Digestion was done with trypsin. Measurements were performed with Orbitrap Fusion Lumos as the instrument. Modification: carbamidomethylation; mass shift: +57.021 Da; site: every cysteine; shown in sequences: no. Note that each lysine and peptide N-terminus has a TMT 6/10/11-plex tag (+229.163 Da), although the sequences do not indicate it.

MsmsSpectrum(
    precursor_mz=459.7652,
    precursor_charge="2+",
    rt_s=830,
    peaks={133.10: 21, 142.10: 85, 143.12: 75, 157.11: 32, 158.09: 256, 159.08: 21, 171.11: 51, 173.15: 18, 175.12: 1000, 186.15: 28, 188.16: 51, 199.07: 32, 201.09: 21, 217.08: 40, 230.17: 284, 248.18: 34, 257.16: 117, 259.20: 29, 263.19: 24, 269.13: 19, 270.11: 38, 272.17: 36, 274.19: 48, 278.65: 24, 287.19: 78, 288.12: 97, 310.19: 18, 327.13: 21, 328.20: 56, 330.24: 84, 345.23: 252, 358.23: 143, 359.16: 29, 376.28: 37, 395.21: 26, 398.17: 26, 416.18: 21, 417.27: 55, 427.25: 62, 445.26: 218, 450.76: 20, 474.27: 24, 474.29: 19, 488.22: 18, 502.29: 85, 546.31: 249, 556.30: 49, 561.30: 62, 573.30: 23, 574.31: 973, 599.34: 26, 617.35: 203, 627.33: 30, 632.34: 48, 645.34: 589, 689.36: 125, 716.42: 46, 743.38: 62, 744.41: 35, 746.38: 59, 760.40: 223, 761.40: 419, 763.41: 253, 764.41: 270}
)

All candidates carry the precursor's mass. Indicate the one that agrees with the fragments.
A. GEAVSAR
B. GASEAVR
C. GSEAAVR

Option B. Matching the b and y ions to the spectrum gives 4 for A, 12 for B and 8 for C.

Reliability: firm, 99%
Fragment assignments: y1 +R (175.12), y2 +V (274.19), y3 +A (345.23), y4 +E (474.27), y5 +S (561.30), y6 +A (632.34), b1 +G (287.19), b2 +A (358.23), b3 +S (445.26), b4 +E (574.31), b5 +A (645.34), b6 +V (744.41), y1-H2O (157.11), y1-NH3 (158.09), y2-NH3 (257.16), y3-NH3 (328.20), b3-H2O (427.25), b4-H2O (556.30), b5-H2O (627.33), a1 (259.20), a2 (330.24), a3 (417.27), a4 (546.31), a5 (617.35), a6 (716.42), p-H2O²⁺ (450.76), internal AV-CO (143.12), internal AS (159.08), internal AV (171.11), internal SE-H2O (199.07), internal EA (201.09), internal SE (217.08), internal ASE-H2O (270.11), internal ASE (288.12), internal ASEA (359.16), cleaved tag (230.17)